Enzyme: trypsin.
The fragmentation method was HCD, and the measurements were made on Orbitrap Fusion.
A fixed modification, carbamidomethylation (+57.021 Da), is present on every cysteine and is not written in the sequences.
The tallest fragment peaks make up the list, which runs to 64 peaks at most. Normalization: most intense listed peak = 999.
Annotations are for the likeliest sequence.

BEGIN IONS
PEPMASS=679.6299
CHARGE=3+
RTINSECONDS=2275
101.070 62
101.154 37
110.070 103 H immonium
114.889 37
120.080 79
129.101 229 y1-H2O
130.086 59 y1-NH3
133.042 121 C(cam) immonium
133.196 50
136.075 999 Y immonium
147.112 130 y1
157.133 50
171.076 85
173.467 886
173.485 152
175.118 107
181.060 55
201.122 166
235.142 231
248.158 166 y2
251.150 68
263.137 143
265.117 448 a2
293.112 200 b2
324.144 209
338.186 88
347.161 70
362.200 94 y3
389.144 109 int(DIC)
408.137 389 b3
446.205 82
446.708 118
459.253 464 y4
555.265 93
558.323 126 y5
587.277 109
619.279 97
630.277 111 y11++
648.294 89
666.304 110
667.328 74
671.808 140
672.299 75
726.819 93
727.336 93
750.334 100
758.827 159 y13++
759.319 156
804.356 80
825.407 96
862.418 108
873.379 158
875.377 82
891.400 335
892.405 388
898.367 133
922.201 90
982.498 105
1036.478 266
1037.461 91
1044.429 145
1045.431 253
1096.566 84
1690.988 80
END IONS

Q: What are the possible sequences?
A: YEDICPSTHNM(ox)DVPNTK
Confidence: secure, 99%